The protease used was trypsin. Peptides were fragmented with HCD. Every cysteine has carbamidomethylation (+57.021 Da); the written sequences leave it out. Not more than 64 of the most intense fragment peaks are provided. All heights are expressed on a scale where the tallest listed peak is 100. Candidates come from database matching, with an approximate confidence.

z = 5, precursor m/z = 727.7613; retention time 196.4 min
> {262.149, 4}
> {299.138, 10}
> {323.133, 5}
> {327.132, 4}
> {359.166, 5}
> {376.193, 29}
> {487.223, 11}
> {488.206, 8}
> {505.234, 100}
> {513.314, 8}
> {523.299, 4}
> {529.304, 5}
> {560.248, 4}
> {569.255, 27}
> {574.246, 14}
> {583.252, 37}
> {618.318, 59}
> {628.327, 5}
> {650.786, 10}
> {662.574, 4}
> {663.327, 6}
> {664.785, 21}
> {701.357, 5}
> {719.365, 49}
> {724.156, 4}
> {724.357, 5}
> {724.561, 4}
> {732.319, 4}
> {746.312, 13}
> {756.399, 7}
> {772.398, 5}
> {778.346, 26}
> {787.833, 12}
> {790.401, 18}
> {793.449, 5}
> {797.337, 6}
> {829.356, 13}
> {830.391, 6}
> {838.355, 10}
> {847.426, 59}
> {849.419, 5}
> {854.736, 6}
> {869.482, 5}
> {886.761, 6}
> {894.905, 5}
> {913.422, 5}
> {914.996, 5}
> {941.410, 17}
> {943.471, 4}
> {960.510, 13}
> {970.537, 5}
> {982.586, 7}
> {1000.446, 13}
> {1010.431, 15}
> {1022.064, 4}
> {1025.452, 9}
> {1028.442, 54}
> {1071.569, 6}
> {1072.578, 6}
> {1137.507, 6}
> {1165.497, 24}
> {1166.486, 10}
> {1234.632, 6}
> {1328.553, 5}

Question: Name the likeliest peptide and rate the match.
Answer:
#1 [Gln->pyro-Glu]-QGPGPSRDYSHYYTTIQDLRDKILGATIENSR - 99%

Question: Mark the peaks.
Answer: y2 (262.15); y3 (376.19); y4 (505.23); y5 (618.32); y6 (719.37); y7 (790.40); y8 (847.43); y9 (960.51); y14^2 (793.45); y14^3 (529.30); y16^2 (915.00); y18^2 (1022.06); y19^2 (1072.58); b4 (323.13); b7 (663.33); b8 (778.35); b9 (941.41); b10 (1028.44); b11 (1165.50); b11^2 (583.25); b12 (1328.55); b12^2 (664.79); b13^2 (746.31); b18^2 (1025.45); b22^3 (854.74); y3-17 (359.17); y4-18 (487.22); y4-17 (488.21); y6-18 (701.36); y7-18 (772.40); y8-17 (830.39); y9-17 (943.47); b10-18 (1010.43); b11-18^2 (574.25); b14-18^2 (787.83); b15-18^2 (838.36); b16-18^2 (894.91); a10 (1000.45); a11 (1137.51); precursor-18^5 (724.16); precursor-17^5 (724.36); int YY-28 (299.14); int YY (327.13); int LRDK (513.31); precursor-17^5 M+1 (724.56)

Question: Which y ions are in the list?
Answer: y2, y3, y4, y5, y6, y7, y8, y9, y14, y16, y18 and y19.

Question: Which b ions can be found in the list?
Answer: b4, b7, b8, b9, b10, b11, b12, b13, b18 and b22.

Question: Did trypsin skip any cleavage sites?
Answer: Yes, 3; the enzyme did not cut after R7, R20 and K22.